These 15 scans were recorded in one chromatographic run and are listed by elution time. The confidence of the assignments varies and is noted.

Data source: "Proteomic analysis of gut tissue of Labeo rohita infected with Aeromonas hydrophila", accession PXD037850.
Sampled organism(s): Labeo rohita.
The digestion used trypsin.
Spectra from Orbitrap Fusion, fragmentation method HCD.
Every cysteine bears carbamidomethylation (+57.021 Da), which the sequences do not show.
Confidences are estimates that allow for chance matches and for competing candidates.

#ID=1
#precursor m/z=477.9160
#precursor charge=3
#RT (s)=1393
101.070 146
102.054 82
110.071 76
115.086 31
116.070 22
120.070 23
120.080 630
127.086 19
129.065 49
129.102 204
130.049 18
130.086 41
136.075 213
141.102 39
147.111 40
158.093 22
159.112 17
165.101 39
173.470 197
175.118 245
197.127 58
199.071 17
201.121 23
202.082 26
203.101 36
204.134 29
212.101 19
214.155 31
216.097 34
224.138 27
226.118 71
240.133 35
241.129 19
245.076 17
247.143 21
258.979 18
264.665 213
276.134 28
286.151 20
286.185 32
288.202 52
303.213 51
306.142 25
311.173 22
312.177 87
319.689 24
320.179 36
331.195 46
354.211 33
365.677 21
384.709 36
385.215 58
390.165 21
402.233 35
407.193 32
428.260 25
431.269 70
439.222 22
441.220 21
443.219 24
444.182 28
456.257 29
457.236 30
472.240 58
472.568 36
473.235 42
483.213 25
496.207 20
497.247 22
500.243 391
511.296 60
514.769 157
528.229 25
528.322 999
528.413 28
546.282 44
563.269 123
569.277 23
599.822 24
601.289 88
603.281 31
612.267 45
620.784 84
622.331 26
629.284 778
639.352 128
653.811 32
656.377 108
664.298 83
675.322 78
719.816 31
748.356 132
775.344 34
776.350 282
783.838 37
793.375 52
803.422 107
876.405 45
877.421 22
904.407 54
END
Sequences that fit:
1. REVDEFQPQKR (prob. 99%)
Fragment ions: 528.322 y4, 629.284 b5, 120.080 Imm-F, 500.243 b4, 776.350 b6, 175.118 y1, 264.665 y4^2+, 101.070 Imm-Q, 748.356 a6, 639.352 y5-17, 656.377 y5, 601.289 a5, 102.054 Imm-E, 226.118 internal QP, 431.269 y3, 511.296 y4-17, 385.215 b3, 472.240 prec-17^3+, 904.407 b7, 303.213 y2, 612.267 b5-17, 320.179 y5-17^2+, 402.233 y6^2+, 354.211 internal PQK, 286.185 y2-17, 276.134 internal FQ, 306.142 b5-18^2+, 483.213 b4-17, 158.093 y1-17, 286.151 b2, 245.076 internal DE

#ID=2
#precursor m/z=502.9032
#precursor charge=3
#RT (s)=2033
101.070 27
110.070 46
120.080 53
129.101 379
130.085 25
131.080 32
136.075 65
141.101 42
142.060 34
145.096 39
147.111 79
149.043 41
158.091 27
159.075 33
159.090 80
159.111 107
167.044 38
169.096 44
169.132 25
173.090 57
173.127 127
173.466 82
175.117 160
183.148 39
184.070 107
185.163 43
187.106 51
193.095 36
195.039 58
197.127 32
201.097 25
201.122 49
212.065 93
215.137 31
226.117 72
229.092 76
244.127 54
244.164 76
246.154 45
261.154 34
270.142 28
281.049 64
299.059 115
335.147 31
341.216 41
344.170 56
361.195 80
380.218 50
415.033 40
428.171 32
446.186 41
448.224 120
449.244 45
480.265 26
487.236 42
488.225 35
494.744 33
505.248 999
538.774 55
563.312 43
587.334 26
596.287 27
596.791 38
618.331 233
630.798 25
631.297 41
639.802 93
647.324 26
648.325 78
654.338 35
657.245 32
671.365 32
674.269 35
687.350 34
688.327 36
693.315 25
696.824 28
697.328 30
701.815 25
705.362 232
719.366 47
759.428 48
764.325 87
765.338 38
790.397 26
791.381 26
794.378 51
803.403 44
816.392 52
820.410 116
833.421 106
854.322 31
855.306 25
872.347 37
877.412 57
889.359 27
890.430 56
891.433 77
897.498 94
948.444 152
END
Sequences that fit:
1. NNSDKDQSLGSWR (prob. 99%)
Fragment ions: 505.248 y4, 618.331 y5, 705.362 y6, 175.117 y1, 948.444 y8, 173.127 internal SL-28, 448.224 y3, 833.421 y7, 212.065 b2-17, 639.802 y11^2+, 361.195 y2, 159.090 Imm-W, 229.092 b2, 344.170 y2-17, 538.774 y9^2+, 244.127 internal DK, 816.392 y7-17, 201.122 internal SL, 487.236 y4-18, 446.186 internal SDKD, 596.791 y10^2+ isotope, 488.225 y4-17, 674.269 b6, 687.350 y6-18, 657.245 b6-17, 697.328 y12^2+ isotope, 696.824 y12^2+, 158.091 y1-17, 101.070 Imm-Q, 889.359 b8, 596.287 y10^2+, 630.798 y11-18^2+, 201.097 a2

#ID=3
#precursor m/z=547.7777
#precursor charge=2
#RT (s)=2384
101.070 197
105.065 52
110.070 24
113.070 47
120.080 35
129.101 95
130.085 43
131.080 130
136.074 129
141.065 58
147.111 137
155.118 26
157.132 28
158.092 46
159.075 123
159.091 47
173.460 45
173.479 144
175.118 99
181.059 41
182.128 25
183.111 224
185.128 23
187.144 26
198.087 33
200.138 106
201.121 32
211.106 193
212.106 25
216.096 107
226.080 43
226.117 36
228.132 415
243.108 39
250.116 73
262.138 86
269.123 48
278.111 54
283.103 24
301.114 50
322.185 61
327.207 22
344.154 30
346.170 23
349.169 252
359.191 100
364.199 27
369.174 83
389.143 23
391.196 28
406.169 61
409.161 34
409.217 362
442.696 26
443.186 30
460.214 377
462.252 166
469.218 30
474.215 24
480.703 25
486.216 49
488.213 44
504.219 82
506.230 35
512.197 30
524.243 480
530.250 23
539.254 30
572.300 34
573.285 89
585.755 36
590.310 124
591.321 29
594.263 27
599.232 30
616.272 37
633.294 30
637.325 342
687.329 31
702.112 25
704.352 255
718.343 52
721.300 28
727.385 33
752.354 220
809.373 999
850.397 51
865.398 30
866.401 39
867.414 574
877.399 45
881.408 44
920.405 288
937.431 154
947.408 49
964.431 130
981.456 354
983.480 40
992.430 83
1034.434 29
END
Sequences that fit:
1. LNYNQLSDK (prob. 99%)
Fragment ions: 867.414 y7, 228.132 b2, 981.456 y8, 704.352 y6, 349.169 y3, 101.070 Imm-Q, 211.106 b2-17, 462.252 y4, 147.111 y1, 964.431 y8-17, 136.074 Imm-Y, 590.310 y5, 200.138 a2, 129.101 y1-18, 573.285 y5-17, 262.138 y2, 406.169 internal YNQ, 488.213 b4-17, 130.085 y1-17, 616.272 b5-17, 572.300 y5-18, 687.329 y6-17, 539.254 prec-17^2+, 633.294 b5, 391.196 b3
Likely interfering peptide: ASQGDIDSFR, 2+, precursor 548.26. Ions: 159.075 b2, 175.118 y1, 322.185 y2, 344.154 b4, 409.217 y3, 524.243 y4, 637.325 y5, 752.354 y6, 809.373 y7, 937.431 y8

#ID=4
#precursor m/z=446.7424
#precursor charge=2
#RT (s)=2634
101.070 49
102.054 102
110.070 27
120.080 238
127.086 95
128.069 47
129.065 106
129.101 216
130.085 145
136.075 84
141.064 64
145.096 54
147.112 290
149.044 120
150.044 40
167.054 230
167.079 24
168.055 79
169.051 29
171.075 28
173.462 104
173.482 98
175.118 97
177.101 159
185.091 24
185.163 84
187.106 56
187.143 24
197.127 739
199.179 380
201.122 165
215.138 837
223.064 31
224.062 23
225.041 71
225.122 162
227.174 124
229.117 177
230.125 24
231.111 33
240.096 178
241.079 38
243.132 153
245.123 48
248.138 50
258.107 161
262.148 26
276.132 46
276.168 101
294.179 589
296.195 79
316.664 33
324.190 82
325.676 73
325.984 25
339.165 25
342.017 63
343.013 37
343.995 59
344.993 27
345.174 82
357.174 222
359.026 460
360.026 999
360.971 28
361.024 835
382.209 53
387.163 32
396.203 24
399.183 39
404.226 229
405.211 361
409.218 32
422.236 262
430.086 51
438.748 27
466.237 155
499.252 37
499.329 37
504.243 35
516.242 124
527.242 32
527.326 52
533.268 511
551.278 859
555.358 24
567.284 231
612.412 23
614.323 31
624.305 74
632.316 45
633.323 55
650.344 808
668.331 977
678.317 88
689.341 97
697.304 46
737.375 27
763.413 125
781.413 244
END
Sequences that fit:
1. ELVEQFK (prob. 95%)
Fragment ions: 551.278 y4, 215.138 a2, 650.344 y5, 294.179 y2, 533.268 y4-18, 405.211 y3-17, 147.112 y1, 422.236 y3, 120.080 Imm-F, 404.226 y3-18, 357.174 internal VEQ, 129.101 y1-18, 225.122 b2-18, 243.132 b2, 130.085 y1-17, 102.054 a1, 276.168 y2-18, 324.190 b3-18, 325.676 y5^2+, 633.323 y5-17, 101.070 Imm-Q, 504.243 internal VEQF, 339.165 internal VEQ-18

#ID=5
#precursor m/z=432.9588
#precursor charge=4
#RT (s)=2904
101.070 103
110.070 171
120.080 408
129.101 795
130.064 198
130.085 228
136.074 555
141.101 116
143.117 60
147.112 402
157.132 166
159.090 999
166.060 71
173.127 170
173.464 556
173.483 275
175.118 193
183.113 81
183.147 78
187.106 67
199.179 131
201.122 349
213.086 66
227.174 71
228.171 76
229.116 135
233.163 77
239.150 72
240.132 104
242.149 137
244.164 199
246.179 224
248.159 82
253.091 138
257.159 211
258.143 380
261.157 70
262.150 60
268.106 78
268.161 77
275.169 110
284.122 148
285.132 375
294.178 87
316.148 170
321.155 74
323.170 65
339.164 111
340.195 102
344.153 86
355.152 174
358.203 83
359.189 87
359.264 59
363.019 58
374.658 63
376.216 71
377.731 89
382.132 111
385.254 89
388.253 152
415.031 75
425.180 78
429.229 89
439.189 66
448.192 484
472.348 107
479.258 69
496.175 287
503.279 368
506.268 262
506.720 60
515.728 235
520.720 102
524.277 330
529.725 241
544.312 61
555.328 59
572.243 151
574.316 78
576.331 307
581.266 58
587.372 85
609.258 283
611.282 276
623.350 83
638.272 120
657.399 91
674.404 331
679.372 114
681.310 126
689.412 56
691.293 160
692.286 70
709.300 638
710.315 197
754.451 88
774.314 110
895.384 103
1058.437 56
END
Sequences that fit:
1. FHTADHWYPADLQK (prob. 99%)
Fragment ions: 159.090 Imm-W, 129.101 y1-18, 709.300 b6, 136.074 Imm-Y, 448.192 b7^2+, 120.080 Imm-F, 147.112 y1, 258.143 y2-17, 285.132 b2, 503.279 y4, 529.725 b8^2+, 130.085 y1-17, 257.159 y2-18, 355.152 b6^2+, 110.070 Imm-H, 691.293 b6-18, 388.253 y3, 572.243 b5, 284.122 internal PAD, 681.310 a6, 275.169 y2, 895.384 b7, 101.070 Imm-Q, 520.720 b8-18^2+, 574.316 y5, 439.189 b7-18^2+, 1058.437 b8

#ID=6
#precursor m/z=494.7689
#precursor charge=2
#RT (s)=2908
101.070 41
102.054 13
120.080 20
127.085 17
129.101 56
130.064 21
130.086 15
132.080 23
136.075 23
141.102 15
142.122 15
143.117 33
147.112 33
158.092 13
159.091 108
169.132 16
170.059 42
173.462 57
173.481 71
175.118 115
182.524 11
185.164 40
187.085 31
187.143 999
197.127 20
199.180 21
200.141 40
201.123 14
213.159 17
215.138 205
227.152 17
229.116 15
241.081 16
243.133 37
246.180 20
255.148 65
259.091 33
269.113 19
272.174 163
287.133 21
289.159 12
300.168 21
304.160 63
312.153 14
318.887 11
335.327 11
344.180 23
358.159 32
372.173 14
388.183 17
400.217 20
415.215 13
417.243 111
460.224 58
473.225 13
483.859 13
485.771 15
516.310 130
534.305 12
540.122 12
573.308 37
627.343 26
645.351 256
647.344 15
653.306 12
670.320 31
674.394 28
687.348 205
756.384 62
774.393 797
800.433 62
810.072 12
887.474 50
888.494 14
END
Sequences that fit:
1. TLEEVIER (prob. 50%)
2. TIEEVIER (prob. 50%)
Fragment ions under the best match: 187.143 a2, 774.393 y6, 645.351 y5, 215.138 b2, 516.310 y4, 175.118 y1, 417.243 y3, 304.160 y2, 756.384 y6-18, 887.474 y7, 185.164 internal VI-28, 243.133 internal LE, 259.091 internal EE, 358.159 internal EEV, 627.343 y5-18, 344.180 b3, 287.133 y2-17, 197.127 b2-18, 400.217 y3-17, 213.159 internal VI, 241.081 internal EE-18, 229.116 internal EV, 201.123 internal EV-28, 372.173 internal LEE, 473.225 b4, 158.092 y1-17, 102.054 Imm-E
Likely interfering peptide: WINLGNNR, 2+, precursor 493.76. Ions: 289.159 y2, 300.168 b2, 460.224 y4, 573.308 y5, 687.348 y6, 800.433 y7

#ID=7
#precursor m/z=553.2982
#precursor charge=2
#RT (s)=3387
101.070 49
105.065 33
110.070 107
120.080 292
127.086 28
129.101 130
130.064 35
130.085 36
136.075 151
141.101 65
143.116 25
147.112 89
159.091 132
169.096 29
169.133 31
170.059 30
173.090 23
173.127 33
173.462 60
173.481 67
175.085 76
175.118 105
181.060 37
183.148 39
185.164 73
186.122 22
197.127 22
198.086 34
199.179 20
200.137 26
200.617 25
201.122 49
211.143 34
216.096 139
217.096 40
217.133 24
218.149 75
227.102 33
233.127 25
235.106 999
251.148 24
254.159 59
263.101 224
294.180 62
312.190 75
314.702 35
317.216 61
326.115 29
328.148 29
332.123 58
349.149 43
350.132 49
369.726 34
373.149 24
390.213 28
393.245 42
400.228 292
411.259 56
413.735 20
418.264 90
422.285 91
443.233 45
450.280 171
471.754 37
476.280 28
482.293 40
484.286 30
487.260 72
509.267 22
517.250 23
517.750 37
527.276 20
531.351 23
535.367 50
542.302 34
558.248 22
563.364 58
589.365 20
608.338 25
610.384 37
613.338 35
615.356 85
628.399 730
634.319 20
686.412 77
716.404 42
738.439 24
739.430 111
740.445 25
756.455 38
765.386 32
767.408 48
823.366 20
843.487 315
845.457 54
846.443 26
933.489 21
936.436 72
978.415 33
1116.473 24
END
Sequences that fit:
1. DFSQPLTVAK (prob. 99%)
Fragment ions: 235.106 a2, 628.399 y6, 843.487 y8, 120.080 Imm-F, 263.101 b2, 216.096 internal SQ, 129.101 y1-18, 739.430 y7-17, 418.264 y4, 147.112 y1, 312.190 internal PLT, 218.149 y2, 294.180 internal PLT-18, 317.216 y3, 332.123 b3-18, 411.259 internal PLTV, 201.122 y2-17, 101.070 Imm-Q, 350.132 b3, 482.293 internal PLTVA, 183.148 internal PL-28, 756.455 y7, 610.384 y6-18, 130.085 y1-17, 314.702 y6^2+, 211.143 internal PL, 198.086 internal SQ-18, 369.726 y7-18^2+, 200.137 y2-18, 738.439 y7-18, 531.351 y5, 413.735 y8-17^2+
Likely interfering peptide: RPPVIWDNIHANDYDPQR, 4+, precursor 552.28. Ions: 175.118 y1, 254.159 b2, 400.228 y3, 450.280 b4, 563.364 b5, 978.415 y8

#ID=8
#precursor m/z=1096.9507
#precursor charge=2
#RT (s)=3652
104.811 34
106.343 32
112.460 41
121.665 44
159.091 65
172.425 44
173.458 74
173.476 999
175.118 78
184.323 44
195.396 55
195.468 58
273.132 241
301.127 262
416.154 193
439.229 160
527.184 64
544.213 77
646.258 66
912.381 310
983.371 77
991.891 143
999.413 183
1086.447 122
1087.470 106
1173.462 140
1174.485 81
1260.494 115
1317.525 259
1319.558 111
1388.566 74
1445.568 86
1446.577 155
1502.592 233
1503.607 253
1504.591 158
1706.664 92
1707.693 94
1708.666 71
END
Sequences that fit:
1. NWDAGFGGAGSSSSPCSETYR (prob. 99%)
Fragment ions: 912.381 y7, 301.127 b2, 1317.525 y12, 1503.607 y15 isotope, 273.132 a2, 1502.592 y15, 416.154 b3, 999.413 y8, 439.229 y3, 1173.462 y10, 1086.447 y9, 1260.494 y11, 1445.568 y14, 175.118 y1, 544.213 b5, 1388.566 y13, 159.091 Imm-W, 527.184 b5-17

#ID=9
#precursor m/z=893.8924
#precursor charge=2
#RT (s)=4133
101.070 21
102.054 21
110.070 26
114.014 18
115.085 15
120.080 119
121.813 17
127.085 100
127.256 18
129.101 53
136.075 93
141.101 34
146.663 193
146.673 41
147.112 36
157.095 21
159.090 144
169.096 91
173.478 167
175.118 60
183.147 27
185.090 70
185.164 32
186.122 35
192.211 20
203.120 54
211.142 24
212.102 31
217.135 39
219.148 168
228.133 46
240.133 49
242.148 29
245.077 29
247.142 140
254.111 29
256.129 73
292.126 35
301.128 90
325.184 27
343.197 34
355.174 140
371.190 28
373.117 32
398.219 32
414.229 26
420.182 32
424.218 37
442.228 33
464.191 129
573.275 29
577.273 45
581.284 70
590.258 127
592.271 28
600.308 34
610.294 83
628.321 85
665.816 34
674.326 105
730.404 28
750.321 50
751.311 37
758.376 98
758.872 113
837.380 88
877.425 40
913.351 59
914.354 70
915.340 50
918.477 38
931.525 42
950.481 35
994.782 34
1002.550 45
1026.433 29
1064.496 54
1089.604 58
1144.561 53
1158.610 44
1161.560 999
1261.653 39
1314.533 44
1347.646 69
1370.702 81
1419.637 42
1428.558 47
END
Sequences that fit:
1. FVINGDDIYCPDCAK (prob. 90%)
Fragment ions: 219.148 a2, 247.142 b2, 590.258 y5, 120.080 Imm-F, 136.075 Imm-Y, 913.351 y7, 129.101 y1-18, 147.112 y1, 1026.433 y8

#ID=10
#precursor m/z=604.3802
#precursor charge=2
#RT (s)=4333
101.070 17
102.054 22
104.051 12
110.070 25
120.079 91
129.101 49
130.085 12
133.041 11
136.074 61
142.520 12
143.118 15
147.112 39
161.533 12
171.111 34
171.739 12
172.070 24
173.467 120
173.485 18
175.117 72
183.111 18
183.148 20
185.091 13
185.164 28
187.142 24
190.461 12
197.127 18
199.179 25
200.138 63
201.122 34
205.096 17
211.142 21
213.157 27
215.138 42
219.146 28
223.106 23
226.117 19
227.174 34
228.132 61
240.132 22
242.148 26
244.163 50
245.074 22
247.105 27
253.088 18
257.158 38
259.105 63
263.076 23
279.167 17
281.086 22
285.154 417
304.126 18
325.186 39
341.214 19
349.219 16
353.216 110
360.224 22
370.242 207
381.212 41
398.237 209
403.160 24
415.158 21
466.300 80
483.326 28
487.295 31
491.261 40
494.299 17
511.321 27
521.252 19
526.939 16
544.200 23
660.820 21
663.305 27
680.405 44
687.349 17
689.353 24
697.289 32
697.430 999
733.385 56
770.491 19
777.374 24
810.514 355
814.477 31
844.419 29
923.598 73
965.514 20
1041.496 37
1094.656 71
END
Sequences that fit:
1. IGNIIPINVVR (prob. 99%)
Fragment ions: 697.430 y6, 285.154 b3, 810.514 y7, 398.237 b4, 370.242 a4, 923.598 y8, 175.117 y1, 1094.656 y10, 200.138 internal NI-28, 228.132 internal NI, 680.405 y6-17, 381.212 b4-17, 325.186 internal PIN, 257.158 a3, 171.111 b2, 227.174 internal II, 487.295 y4, 483.326 a5, 511.321 b5, 199.179 internal II-28, 172.070 internal GN, 211.142 internal IP, 183.148 internal IP-28, 341.214 internal NII, 349.219 y6^2+, 143.118 a2

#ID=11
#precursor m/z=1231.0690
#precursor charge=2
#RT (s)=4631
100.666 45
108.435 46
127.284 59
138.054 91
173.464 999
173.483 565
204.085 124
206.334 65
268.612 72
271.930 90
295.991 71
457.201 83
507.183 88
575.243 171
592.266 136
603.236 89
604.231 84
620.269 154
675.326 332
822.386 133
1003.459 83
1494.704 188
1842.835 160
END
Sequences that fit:
1. YGGDNIPYSPYNVQAFPTGDASK (prob. 60%)
2. none of these (prob. 40%)
Fragment ions: 675.326 y7, 1494.704 y14, 620.269 b6, 592.266 a6, 822.386 y8, 603.236 b6-17, 507.183 b5, 1003.459 y10-18

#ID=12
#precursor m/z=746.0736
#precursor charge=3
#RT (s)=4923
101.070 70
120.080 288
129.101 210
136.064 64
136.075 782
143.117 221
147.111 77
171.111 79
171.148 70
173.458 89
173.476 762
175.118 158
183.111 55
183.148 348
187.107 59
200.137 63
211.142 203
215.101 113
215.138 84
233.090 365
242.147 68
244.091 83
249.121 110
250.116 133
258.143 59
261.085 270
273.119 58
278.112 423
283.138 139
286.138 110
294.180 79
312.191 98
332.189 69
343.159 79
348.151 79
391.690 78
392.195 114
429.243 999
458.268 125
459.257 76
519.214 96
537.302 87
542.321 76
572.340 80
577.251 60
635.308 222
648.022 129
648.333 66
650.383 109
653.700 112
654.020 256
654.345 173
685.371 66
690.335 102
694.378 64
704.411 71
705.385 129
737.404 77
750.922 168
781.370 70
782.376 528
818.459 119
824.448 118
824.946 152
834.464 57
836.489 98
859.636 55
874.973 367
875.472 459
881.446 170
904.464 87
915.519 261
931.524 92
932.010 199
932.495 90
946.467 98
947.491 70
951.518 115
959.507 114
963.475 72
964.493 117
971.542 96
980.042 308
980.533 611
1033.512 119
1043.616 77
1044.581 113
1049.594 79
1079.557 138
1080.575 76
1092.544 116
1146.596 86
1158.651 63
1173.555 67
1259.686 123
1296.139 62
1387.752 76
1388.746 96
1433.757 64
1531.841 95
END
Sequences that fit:
1. YNPLTFIQTDKPIYIPGQK (prob. 99%)
Fragment ions: 429.243 y4, 136.075 Imm-Y, 875.472 y15^2+ isotope, 278.112 b2, 874.973 y15^2+, 980.042 y17^2+, 120.080 Imm-F, 261.085 b2-17, 915.519 y8, 129.101 y1-18, 750.922 y13^2+, 824.946 y14^2+ isotope, 283.138 internal PGQ, 250.116 a2, 705.385 y6, 458.268 y8^2+, 1259.686 y11, 818.459 y7, 824.448 y14^2+, 959.507 b8-18, 653.700 y17^3+, 312.191 internal PLT, 1388.746 y12 isotope, 971.542 y17-17^2+, 931.524 y16^2+, 904.464 b15^2+, 572.340 internal PLTFI, 294.180 internal PLT-18, 1043.616 y9, 147.111 y1, 459.257 internal PLTF, 542.321 y5, 1387.752 y12, 101.070 Imm-Q, 332.189 y3, 685.371 y12-18^2+, 694.378 y12^2+, 1158.651 y10, 258.143 y2-17

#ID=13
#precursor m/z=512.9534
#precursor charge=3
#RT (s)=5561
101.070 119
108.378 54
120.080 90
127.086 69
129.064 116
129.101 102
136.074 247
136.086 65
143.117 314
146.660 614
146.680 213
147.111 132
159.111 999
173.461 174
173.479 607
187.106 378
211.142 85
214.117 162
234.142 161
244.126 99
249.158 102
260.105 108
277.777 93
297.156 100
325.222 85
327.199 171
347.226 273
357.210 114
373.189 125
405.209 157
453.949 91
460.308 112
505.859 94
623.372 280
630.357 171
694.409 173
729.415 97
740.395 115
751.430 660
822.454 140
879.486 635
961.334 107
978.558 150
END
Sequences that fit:
1. SVIGMAVGAGAYILSK (prob. 99%)
Fragment ions: 159.111 a2, 751.430 y7, 879.486 y9, 187.106 b2, 623.372 y5, 347.226 y3, 136.074 Imm-Y, 694.409 y6, 234.142 y2, 405.209 internal GAYI, 978.558 y10, 822.454 y8, 147.111 y1, 373.189 internal IGMA, 101.070 internal GA-28, 129.064 internal GA, 357.210 b4, 460.308 y4, 260.105 internal GMA, 129.101 y1-18

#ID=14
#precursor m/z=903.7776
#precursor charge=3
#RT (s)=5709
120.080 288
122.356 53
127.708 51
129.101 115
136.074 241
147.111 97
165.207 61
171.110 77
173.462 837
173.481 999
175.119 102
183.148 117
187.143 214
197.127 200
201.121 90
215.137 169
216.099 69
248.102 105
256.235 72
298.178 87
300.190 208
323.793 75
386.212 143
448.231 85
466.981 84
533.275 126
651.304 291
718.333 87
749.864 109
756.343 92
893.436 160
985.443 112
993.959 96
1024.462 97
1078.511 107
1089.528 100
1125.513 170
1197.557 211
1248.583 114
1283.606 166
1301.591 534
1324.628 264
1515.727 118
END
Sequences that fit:
1. ITFTNEEFLVTLPDGSQFHFPNR (prob. 90%)
Fragment ions: 1301.591 y11, 651.304 y11^2+, 120.080 Imm-F, 187.143 a2, 197.127 b2-18, 215.137 b2, 1283.606 y11-18, 386.212 y3, 533.275 y4, 1515.727 y13, 749.864 y13-17^2+, 1078.511 b9-17, 175.119 y1, 1089.528 y9

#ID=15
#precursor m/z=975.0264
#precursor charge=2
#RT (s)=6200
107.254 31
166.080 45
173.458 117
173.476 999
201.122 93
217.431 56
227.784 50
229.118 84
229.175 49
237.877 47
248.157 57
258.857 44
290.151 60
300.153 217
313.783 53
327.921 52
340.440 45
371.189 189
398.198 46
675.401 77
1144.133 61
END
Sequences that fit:
1. DLAAVQMTLMSLGSLAVTK (prob. 90%)
Fragment ions: 300.153 b3, 371.189 b4, 201.122 a2, 229.118 b2, 675.401 y7, 248.157 y2